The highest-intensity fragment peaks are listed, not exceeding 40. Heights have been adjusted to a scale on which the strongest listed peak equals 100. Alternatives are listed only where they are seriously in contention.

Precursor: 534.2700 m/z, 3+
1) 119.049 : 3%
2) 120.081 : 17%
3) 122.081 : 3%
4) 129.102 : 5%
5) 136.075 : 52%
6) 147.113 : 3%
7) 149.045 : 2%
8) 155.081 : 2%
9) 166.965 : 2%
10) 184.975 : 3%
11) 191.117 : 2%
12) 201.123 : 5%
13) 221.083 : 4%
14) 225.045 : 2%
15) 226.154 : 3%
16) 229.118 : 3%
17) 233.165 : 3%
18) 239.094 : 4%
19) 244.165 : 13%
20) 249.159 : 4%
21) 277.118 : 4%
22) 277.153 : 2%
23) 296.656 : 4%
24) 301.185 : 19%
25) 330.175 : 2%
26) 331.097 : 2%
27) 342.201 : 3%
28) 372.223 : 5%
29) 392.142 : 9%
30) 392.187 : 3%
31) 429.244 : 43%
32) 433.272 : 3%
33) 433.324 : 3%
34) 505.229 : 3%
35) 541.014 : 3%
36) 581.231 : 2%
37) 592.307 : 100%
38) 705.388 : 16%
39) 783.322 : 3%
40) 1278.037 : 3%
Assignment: IDIFEDYIYGAGPK
ID confidence: high, 90%
Chemical formula: C76H109N15O23
Monoisotopic mass: 1599.7821 Da
Precursor mass error: +3.8 ppm
Protein match: Low-density lipoprotein receptor-related protein 1B (LRP1B, Q9NZR2)
Position in protein: 4121-4134
Order taken from the database: I1-D2, F4-Y7
What each peak is: 120.081 imm. F, 129.102 y1-H2O+, 136.075 imm. Y, 147.113 y1+, 155.081 internal GP, 201.123 a2+, 226.154 y2-H2O+, 229.118 b2+, 244.165 y2+, 249.159 internal YI-CO, 277.118 internal FE, 277.153 internal YI, 296.656 y6++, 301.185 y3+, 342.201 b3+, 372.223 y4+, 392.142 internal FED, 429.244 y5+, 505.229 internal DIFE, 592.307 y6+, 705.388 y7+

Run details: Organism of origin: Homo sapiens. Digestion protease: trypsin. Fragment ions were generated by HCD.